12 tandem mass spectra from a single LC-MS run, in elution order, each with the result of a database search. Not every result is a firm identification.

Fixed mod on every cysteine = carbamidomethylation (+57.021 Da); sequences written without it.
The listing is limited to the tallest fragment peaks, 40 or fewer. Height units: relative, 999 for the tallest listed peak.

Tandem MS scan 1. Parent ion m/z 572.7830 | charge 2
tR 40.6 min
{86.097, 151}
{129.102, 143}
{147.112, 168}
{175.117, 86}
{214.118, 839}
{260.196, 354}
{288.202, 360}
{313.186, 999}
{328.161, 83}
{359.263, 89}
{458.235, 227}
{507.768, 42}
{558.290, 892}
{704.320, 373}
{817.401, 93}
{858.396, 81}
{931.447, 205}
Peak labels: 147.112 = y1+; 704.320 = y6+; 817.401 = y7+; 931.447 = y8+; 214.118 = b2+; 328.161 = b3+; 129.102 = y1-H2O+; 86.097 = imm. L/I
Call: VNNLNDDNVK, probability 90%
Calculated mass: 1143.5520 Da | Share of listed intensity explained: 40% | Protein match: Inactive transglutaminase fused to 7 transmembrane helices (PP_2331, Q88KF9) | Location: 171-180 | Protein's organism: Pseudomonas putida

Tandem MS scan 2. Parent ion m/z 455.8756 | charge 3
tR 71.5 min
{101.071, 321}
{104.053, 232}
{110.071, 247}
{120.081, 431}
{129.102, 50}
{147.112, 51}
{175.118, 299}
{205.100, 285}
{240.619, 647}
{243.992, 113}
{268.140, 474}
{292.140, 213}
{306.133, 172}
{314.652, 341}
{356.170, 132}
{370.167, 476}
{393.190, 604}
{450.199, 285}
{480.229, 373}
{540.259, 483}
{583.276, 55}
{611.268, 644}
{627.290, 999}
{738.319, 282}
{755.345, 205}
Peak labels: 175.118 = y1+; 393.190 = y3+; 540.259 = y4+; 627.290 = y5+; 755.345 = y6+; 205.100 = b3++; 480.229 = b4+; 240.619 = b4++; 611.268 = b5+; 370.167 = b6++; 738.319 = y6-NH3+; 583.276 = a5+; 450.199 = p-NH3+++; 101.071 = imm. Q; 104.053 = imm. M; 110.071 = imm. H; 120.081 = imm. F
Call: HRDAMQSFSMR, probability 99%
Calculated mass: 1364.6078 Da | Share of listed intensity explained: 82% | Protein match: Glucose-6-phosphate isomerase 2 (pgi2, Q88DW7) | Location: 22-32 | Protein's organism: Pseudomonas putida

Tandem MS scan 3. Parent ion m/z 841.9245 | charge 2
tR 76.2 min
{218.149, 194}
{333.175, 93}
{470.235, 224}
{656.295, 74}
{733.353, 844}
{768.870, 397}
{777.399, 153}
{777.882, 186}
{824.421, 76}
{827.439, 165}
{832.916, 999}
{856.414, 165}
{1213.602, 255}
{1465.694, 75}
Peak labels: 218.149 = y2+; 333.175 = y3+; 470.235 = y4+; 656.295 = y6+; 856.414 = y8+; 777.399 = y15++; 827.439 = b8+; 1213.602 = b12+; 1465.694 = b14+; 733.353 = b14++; 768.870 = b15++; 832.916 = p-H2O++
Call: ERSGNALVSLGEHDAK, probability 90%
Calculated mass: 1681.8384 Da | Share of listed intensity explained: 93% | Protein match: 33 kDa chaperonin (hslO, Q88R81) | Location: 239-254 | Protein's organism: Pseudomonas putida

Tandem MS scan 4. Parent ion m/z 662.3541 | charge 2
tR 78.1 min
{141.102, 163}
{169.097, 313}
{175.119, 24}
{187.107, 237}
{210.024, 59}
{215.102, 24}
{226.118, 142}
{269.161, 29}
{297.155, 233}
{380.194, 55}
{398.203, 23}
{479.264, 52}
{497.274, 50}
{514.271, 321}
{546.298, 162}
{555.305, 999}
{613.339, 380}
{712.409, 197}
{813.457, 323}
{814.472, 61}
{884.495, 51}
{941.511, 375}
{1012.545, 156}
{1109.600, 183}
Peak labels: 175.119 = y1+; 514.271 = y5+; 613.339 = y6+; 712.409 = y7+; 813.457 = y8+; 884.495 = y9+; 941.511 = y10+; 1012.545 = y11+; 1109.600 = y12+; 555.305 = y12++; 215.102 = b2+; 546.298 = y12-H2O++; 187.107 = a2+; 141.102 = internal PA-CO; 169.097 = internal PA; 226.118 = internal PAG; 297.155 = internal PAGA; 398.203 = internal PAGAT
Call: DVPAGATVVGNPAR, probability 99%
Calculated mass: 1322.6943 Da | Share of listed intensity explained: 93% | Protein match: Maltose acetyltransferase (maa, Q88CL7) | Location: 167-180 | Protein's organism: Pseudomonas putida

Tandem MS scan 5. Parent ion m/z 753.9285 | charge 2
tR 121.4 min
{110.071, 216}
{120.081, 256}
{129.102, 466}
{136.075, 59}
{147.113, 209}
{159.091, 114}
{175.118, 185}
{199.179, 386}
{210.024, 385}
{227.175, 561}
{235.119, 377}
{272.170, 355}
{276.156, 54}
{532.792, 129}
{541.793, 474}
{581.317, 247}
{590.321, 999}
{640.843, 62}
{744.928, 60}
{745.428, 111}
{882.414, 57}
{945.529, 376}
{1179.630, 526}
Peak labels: 147.113 = y1+; 276.156 = y2+; 945.529 = y8+; 541.793 = y9++; 1179.630 = y10+; 590.321 = y10++; 640.843 = y11++; 227.175 = b2+; 129.102 = y1-H2O+; 532.792 = y9-H2O++; 581.317 = y10-H2O++; 199.179 = a2+; 744.928 = p-H2O++; 235.119 = internal PH; 110.071 = imm. H
Call: LLTPHTLEVQVEK, probability 50%; else LITPHTLEVQVEK, probability 50%

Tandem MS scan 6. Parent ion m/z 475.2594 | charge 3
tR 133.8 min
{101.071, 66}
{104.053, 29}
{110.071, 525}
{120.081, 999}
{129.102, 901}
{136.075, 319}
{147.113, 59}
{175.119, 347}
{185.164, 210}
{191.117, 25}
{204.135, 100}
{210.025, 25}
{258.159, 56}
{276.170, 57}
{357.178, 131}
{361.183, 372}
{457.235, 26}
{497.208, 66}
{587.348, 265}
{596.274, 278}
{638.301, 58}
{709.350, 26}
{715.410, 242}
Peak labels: 175.119 = y1+; 361.183 = y3+; 587.348 = y5+; 715.410 = y6+; 497.208 = b5+; 596.274 = b6+; 709.350 = b7+; 457.235 = y4-NH3+; 101.071 = imm. Q; 110.071 = imm. H
Call: GSHTNVIQLLGER, probability 99%
Calculated mass: 1422.7579 Da | Share of listed intensity explained: 43% | Protein match: High-affinity branched-chain amino acid transport ATP-binding protein BraF (braF, Q88DG1) | Location: 69-81 | Protein's organism: Pseudomonas putida

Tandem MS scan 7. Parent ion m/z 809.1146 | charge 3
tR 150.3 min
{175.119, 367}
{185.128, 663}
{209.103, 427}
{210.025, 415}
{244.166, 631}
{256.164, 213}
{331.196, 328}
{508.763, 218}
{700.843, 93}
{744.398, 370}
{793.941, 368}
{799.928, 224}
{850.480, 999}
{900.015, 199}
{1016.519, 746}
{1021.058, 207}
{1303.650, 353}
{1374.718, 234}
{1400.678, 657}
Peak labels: 244.166 = y2+; 1374.718 = y14+; 744.398 = y15++; 793.941 = y16++; 850.480 = y17++; 900.015 = y18++; 1021.058 = y20++; 185.128 = b2+; 256.164 = b3+; 331.196 = internal KTT
Call: ALAENQVLVIAGETGSGKTTQLPK, probability 90%
Calculated mass: 2424.3224 Da | Share of listed intensity explained: 55% | Protein match: RNA helicase (hrpA, Q88EC0) | Location: 82-105 | Protein's organism: Pseudomonas putida

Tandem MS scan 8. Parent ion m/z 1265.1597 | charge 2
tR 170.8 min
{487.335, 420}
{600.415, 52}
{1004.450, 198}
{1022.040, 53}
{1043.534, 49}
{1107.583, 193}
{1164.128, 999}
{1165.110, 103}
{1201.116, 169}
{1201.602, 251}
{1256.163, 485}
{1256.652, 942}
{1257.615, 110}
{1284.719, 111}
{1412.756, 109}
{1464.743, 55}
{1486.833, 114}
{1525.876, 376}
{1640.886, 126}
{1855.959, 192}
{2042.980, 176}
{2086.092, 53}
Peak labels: 487.335 = y4+; 600.415 = y5+; 1284.719 = y11+; 1525.876 = y13+; 1640.886 = y14+; 1855.959 = y16+; 2086.092 = y18+; 1043.534 = y18++; 1107.583 = y19++; 1164.128 = y20++; 1004.450 = b9+; 2042.980 = b18+; 1256.163 = p-H2O++; 1256.652 = p-NH3++
Call: SDLKTESQDLQQEENALIALRK, probability 90%
Calculated mass: 2528.3082 Da | Share of listed intensity explained: 82% | Protein match: Lysine--tRNA ligase (lysS, Q88MS3) | Location: 2-23 | Protein's organism: Pseudomonas putida

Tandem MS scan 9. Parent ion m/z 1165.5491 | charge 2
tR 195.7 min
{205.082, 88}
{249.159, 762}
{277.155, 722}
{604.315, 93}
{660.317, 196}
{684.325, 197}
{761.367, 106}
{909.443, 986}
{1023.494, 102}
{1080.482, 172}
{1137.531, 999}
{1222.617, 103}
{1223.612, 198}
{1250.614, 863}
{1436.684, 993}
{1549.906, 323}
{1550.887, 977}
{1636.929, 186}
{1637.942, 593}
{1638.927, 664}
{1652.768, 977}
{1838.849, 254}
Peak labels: 205.082 = y2+; 684.325 = y7+; 909.443 = y9+; 1023.494 = y10+; 1137.531 = y11+; 1250.614 = y12+; 1436.684 = y13+; 1652.768 = y15+; 1838.849 = y16+; 277.155 = b2+; 1080.482 = b9+; 660.317 = b6-H2O+; 249.159 = a2+
Call: LYAGSWSEWINNPQHAVATGE, probability 99%
Calculated mass: 2329.0764 Da | Share of listed intensity explained: 69% | Protein match: 3-mercaptopyruvate sulfurtransferase (sseA, Q88CR2) | Location: 264-284 | Protein's organism: Pseudomonas putida

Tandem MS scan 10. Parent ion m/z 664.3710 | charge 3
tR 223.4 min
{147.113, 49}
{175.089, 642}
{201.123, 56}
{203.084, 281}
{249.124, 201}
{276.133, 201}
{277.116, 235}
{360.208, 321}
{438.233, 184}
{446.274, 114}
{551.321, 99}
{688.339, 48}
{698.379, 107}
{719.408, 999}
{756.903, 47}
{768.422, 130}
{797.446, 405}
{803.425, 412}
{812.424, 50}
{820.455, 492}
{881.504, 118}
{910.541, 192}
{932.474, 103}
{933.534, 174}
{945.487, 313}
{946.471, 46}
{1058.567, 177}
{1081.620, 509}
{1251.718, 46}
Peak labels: 147.113 = y1+; 438.233 = y4+; 551.321 = y5+; 719.408 = y7+; 360.208 = y7++; 820.455 = y8+; 933.534 = y9+; 446.274 = b4+; 945.487 = b8+; 1058.567 = b9+; 201.123 = y2-NH3+; 803.425 = y8-NH3+; 768.422 = b14-H2O++; 797.446 = b15-NH3++
Call: FGKLPWSELLTPAIGYAK, probability 90%
Calculated mass: 1990.0928 Da | Share of listed intensity explained: 58% | Protein match: Glutathione hydrolase proenzyme (ggt, Q88E09) | Location: 140-157 | Protein's organism: Pseudomonas putida

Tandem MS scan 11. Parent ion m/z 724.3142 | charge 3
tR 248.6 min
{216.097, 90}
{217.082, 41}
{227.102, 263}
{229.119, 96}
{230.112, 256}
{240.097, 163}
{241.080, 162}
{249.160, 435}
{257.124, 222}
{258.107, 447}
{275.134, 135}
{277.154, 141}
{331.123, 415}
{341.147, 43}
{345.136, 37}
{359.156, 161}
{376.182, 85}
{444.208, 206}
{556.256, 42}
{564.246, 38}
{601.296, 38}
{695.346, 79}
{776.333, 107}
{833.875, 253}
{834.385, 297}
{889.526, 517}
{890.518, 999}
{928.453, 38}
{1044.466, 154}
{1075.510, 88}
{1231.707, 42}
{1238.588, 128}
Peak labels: 275.134 = y2+; 376.182 = y3+; 277.154 = b2+; 695.346 = b6+; 1044.466 = b9+; 257.124 = y2-H2O+; 258.107 = y2-NH3+; 359.156 = y3-NH3+; 564.246 = b5-H2O+; 249.160 = a2+
Call: YLSSMLFSDMFSEQETQQ, probability 90%
Calculated mass: 2169.9235 Da | Share of listed intensity explained: 31% | Protein match: Cysteine synthase (cysK, Q88E95) | Location: 307-324 | Protein's organism: Pseudomonas putida

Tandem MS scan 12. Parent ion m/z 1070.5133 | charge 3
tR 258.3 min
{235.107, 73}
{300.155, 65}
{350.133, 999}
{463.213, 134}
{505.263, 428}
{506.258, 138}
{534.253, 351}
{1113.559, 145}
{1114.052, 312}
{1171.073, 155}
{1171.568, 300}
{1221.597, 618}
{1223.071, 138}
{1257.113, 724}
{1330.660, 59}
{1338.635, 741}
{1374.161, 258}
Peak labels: 505.263 = y5+; 1113.559 = y21++; 1171.073 = y22++; 1221.597 = y23++; 1257.113 = y24++; 1338.635 = y25++; 1374.161 = y26++; 235.107 = b2+; 350.133 = b3+; 463.213 = b4+; 534.253 = b5+; 506.258 = a5+; 300.155 = internal DLA; 1114.052 = y21++ 13C; 1171.568 = y22++ 13C
Call: AYDLAYATDTESAFGGIIAFNRELDGETAK, probability 90%
Calculated mass: 3208.5201 Da | Share of listed intensity explained: 97% | Protein match: Bifunctional purine biosynthesis protein PurH (purH, Q88DK3) | Location: 308-337 | Protein's organism: Pseudomonas putida

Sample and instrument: The sample was sourced from Pseudomonas putida KT2440. Enzyme: trypsin. MS used: LTQ Orbitrap XL.